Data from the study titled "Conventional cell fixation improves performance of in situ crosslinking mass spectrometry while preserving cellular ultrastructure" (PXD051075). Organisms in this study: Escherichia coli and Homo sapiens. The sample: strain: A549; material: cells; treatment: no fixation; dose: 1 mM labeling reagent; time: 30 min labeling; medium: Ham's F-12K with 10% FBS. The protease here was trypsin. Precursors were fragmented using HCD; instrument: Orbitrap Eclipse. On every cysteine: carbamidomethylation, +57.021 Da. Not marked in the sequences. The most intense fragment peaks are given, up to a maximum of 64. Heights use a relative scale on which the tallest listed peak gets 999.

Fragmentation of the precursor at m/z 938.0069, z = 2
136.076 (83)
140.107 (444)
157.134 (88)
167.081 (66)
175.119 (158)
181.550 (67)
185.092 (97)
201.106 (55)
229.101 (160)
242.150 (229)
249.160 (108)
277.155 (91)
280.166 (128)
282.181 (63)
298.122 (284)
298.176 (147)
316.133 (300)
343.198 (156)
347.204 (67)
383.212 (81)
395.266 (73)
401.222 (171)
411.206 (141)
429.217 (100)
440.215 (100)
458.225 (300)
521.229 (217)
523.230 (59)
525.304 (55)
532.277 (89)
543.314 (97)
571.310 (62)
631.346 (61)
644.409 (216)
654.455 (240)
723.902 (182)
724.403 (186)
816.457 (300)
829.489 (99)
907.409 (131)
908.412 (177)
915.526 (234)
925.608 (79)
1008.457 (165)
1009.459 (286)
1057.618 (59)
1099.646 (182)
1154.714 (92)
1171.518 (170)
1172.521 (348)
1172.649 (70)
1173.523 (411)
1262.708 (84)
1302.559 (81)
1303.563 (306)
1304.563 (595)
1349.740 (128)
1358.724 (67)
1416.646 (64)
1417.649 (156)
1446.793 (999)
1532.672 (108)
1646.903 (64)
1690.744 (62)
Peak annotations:
136.076,immonium Y
175.119,y1
201.106,a2
229.101,b2
280.166,internal PSL-H2O
298.122,b3-H2O
298.176,internal PSL
316.133,b3
347.204,y3
401.222,a4
411.206,b4-H2O
429.217,b4
532.277,internal PSYK(prop)
631.346,internal PSYK(prop)V
644.409,y5
723.902,y12^2+
724.403,y12^2+ isotope
816.457,y7
915.526,y8
1099.646,y9
1262.708,y10
1349.740,y11
1446.793,y12
1646.903,y14
Potential peptides:
- MPSLPSYK(prop)VGDK(prop)IATR	0.90
Modifications: propionylation on K8 and propionylation on K12; Chemical formula: C84H139N21O25S; Precursor mass error: +1.1 ppm; Intensity explained: 42%; Bonds covered: 11 of 15; Protein: Transketolase (TKT, P29401); Organism: Homo sapiens